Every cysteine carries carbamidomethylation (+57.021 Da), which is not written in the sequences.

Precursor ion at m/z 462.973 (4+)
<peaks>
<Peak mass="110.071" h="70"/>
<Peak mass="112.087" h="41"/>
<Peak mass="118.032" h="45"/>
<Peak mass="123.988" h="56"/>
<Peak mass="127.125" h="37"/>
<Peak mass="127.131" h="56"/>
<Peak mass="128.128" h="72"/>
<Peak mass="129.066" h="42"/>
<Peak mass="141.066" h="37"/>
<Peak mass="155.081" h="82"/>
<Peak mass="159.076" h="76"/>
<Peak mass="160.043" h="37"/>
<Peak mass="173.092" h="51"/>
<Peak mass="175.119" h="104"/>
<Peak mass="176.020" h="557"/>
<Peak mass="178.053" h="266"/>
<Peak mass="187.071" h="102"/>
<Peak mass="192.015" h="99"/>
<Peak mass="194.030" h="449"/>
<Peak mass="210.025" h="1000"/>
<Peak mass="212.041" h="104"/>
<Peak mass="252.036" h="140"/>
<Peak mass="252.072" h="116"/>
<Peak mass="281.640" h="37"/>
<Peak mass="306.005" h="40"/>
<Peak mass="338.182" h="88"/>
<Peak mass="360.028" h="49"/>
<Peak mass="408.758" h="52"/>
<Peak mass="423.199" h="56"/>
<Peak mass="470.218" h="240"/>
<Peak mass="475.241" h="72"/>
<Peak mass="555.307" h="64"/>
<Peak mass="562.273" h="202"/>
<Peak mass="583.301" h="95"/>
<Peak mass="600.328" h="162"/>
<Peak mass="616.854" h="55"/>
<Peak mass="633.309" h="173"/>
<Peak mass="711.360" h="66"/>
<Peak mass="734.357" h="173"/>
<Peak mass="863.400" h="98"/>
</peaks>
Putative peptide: EAMRLQAGEETASHYR, probability 90%
PTMs: none | Calculated mass: 1847.8584 Da | Bond coverage: 7 of 15 | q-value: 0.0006 | Taxon: Mus musculus | Neutral mass: 1847.863 Da
What each peak is: 110.071 immonium H | 112.087 immonium R-NH3 | 173.092 a2 | 175.119 y1 | 281.640 y4++ | 338.182 y2 | 423.199 y7-H2O++ | 470.218 b4-H2O | 475.241 y3 | 562.273 y4 | 583.301 b5-H2O | 633.309 y5 | 711.360 b6-H2O | 734.357 y6 | 863.400 y7

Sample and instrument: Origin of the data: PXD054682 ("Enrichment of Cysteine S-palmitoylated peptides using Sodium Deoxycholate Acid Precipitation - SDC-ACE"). Species in the dataset: Acyrthosiphon pisum and Mus musculus. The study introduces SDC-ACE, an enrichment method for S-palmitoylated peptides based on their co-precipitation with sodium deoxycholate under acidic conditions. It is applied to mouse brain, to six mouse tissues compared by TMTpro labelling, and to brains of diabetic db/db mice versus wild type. The sample: material: tissue membrane protein fraction (pooled TMT mix of six tissues); tmt channels: kidney, heart, brain, liver, brown adipose tissue, white adipose tissue (2 replicates each), tissue mixture; extract: SDC-ACE enriched de-palmitoylated peptides; method: TMTpro labelling, high pH RP fractionation, Orbitrap Exploris 480, HCD; fraction: high pH fraction 01. Peptides were generated by digestion with trypsin. Fragmentation used: HCD.